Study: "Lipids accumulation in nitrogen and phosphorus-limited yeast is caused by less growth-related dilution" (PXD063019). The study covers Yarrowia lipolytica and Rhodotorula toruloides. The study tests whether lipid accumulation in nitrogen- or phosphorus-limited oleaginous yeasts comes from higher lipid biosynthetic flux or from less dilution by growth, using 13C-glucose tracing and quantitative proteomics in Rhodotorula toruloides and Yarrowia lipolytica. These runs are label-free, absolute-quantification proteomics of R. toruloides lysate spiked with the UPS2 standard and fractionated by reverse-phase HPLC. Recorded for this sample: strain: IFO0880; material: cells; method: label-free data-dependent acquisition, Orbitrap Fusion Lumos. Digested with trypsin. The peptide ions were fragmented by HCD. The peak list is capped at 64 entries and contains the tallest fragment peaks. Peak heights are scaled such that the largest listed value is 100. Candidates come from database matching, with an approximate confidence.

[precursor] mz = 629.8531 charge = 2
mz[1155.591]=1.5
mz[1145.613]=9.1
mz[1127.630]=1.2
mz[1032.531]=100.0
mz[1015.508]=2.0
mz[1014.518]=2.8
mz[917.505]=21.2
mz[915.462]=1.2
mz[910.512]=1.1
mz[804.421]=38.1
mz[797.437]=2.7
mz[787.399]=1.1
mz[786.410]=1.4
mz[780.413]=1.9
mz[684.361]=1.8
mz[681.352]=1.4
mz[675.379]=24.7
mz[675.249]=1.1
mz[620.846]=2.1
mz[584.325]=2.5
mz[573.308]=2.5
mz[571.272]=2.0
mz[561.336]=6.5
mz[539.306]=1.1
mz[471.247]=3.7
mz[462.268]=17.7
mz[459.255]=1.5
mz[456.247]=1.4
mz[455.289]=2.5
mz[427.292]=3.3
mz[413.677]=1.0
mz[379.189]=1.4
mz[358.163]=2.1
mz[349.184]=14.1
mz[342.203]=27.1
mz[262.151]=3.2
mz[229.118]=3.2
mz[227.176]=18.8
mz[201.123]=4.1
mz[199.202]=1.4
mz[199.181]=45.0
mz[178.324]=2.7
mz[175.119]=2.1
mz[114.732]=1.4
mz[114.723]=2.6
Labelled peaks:
175.119 y1 +R
262.151 y2 +S
349.184 y3 +S
462.268 y4 +L
561.336 y5 +V
675.379 y6 +N
804.421 y7 +E
917.505 y8 +L
459.255 y8^2+
1032.531 y9 +D
1145.613 y10 +L
573.308 y10^2+
227.176 b2 +LL
342.203 b3 +D
455.289 b4 +L
584.325 b5 +E
797.437 b7 +NV
786.410 y7-H2O
787.399 y7-NH3
1014.518 y9-H2O
1015.508 y9-NH3
681.352 b6-NH3
780.413 b7-NH3
199.181 a2
427.292 a4
620.846 parent-H2O^2+
201.123 internal LS
229.118 internal LD
358.163 internal DLE
456.247 internal LENV
471.247 internal LDLE
Match: LLDLENVLSSR (prob. 99%)
Modifications: none
Calculated monoisotopic mass: 1257.6929 Da
Share of listed intensity explained: 94%
Backbone bonds with an ion: 10 of 10
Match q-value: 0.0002
Precursor neutral mass: 1257.692 Da
Order not fixed by the main ion series: none